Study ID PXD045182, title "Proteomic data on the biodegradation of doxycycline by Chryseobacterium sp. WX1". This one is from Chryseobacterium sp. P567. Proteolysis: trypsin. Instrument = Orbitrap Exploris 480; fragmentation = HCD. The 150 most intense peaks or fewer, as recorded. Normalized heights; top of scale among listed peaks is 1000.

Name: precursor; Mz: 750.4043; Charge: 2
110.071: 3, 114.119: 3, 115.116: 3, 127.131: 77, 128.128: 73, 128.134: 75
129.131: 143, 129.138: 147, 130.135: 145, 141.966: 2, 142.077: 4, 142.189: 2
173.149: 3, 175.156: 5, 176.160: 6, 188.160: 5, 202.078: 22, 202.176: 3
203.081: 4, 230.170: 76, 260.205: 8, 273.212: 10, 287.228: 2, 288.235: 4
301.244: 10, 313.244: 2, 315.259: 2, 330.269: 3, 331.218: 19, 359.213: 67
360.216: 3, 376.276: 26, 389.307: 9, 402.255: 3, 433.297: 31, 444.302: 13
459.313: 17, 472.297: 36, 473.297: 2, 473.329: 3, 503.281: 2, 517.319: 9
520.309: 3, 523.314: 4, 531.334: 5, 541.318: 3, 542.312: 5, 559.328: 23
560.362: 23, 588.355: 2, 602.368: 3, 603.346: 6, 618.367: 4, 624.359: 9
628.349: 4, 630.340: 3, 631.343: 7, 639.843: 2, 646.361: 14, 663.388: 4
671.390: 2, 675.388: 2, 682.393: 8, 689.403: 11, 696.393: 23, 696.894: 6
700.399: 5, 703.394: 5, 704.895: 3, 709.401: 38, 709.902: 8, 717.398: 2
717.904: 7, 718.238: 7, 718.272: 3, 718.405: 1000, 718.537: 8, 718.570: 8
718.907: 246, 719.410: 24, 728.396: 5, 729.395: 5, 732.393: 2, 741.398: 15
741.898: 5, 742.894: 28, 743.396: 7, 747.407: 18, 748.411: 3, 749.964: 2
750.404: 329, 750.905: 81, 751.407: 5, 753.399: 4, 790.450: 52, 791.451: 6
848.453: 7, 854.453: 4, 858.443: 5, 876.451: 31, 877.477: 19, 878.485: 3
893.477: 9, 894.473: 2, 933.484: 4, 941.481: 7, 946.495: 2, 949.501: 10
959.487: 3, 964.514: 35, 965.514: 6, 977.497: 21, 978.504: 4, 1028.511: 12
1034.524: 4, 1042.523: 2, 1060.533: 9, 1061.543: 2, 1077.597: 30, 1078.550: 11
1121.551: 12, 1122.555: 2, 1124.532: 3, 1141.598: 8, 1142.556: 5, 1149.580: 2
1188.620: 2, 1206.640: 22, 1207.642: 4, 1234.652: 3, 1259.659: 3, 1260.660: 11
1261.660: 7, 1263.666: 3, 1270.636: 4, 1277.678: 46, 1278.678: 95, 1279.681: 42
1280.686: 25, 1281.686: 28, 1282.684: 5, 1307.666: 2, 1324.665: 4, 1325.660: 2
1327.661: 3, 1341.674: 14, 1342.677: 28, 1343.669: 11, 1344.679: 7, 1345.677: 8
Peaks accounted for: y1 (376.276), y2 (523.314), y3 (624.359), y4 (753.399), y5 (854.453), y6 (941.481), y7 (1028.511), y8 (1141.598), b1 (359.213), b2 (472.297), b3 (559.328), b4 (646.361), b5 (747.407), b6 (876.451), b7 (977.497), b8 (1124.532), y2-CH4SO (459.313), y3-CH4SO (560.362), y4-CH4SO (689.403), y5-CH4SO (790.450), y6-CH4SO (877.477), y7-CH4SO (964.514), y8-CH4SO (1077.597), b3-H2O (541.318), b4-H2O (628.349), b5-H2O (729.395), b6-H2O (858.443), b7-H2O (959.487), b8-CH4SO (1060.533), a1 (331.218), a2 (444.302), a3 (531.334), a4 (618.367), a5 (719.410), a6 (848.453), a7 (949.501), precursor-CH4SO++ (718.405), precursor-H2O++ (741.398), precursor++ (750.404), intact tag (230.170), reporter (127.131), reporter (128.128), reporter (128.134), reporter (129.131), reporter (129.138), reporter (130.135), b1 isotope (360.216), b2 isotope (473.297), precursor-CH4SO++ isotope (718.907), precursor-H2O++ isotope (741.898), b5 isotope (748.411), precursor++ isotope (750.905), precursor++ 2nd isotope (751.407), y5-CH4SO isotope (791.451), y6-CH4SO isotope (878.485), y7-CH4SO isotope (965.514), b7 isotope (978.504), b8-CH4SO isotope (1061.543)
Match: [TMT6plex]-ELSSTETM[Oxidation]K[TMT6plex]
Match confidence: 90%
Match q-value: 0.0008; Protein match: DNA-directed RNA polymerase subunit beta' (rpoC, A0A1Z3W9B4); Observed mass: 1498.794 Da